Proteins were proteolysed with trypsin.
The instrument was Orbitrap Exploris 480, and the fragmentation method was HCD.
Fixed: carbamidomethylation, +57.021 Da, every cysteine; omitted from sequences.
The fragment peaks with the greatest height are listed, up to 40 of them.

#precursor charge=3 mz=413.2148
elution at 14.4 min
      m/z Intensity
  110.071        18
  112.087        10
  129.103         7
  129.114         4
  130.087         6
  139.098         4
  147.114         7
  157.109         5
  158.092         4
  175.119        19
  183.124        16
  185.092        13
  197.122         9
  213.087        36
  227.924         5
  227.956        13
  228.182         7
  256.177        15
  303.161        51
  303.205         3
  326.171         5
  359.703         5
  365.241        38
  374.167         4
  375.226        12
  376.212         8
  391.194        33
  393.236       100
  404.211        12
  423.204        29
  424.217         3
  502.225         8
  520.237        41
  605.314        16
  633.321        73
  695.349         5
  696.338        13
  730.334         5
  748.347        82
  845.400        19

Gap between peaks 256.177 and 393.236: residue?
The spacing of 137.059 matches histidine (H), whose residue mass is 137.059.

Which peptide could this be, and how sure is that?
1. RVHPDLESER | 99%

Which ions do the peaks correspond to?
110.071 is Imm-H | 112.087 is Imm-R-NH3 | 129.114 is a1 | 157.109 is y1-H2O | 158.092 is y1-NH3 | 175.119 is y1 | 185.092 is internal PD-CO | 197.122 is b3 2+ | 213.087 is internal PD | 228.182 is a2 | 256.177 is b2 | 303.161 is b5 2+ | 326.171 is internal PDL | 359.703 is b6 2+ | 365.241 is a3 | 374.167 is y3-NH3 | 375.226 is b3-H2O | 376.212 is b3-NH3 | 391.194 is y3 | 393.236 is b3 | 423.204 is y7 2+ | 502.225 is y4-H2O | 520.237 is y4 | 605.314 is b5 | 633.321 is y5 | 730.334 is y6-H2O | 748.347 is y6 | 845.400 is y7

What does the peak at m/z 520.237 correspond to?
m/z 520.237 represents y4, namely the last 4 residues (ESER), charge 1+.

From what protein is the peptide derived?
Acyl-coenzyme A oxidase (Acox2, A0AAX6Q463, Heterocephalus glaber), residues 17 to 26.

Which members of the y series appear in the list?
y1, y3, y4, y5, y6 and y7.

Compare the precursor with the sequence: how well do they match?
Referenced to the computed m/z of 413.2143, the error is +1.2 ppm.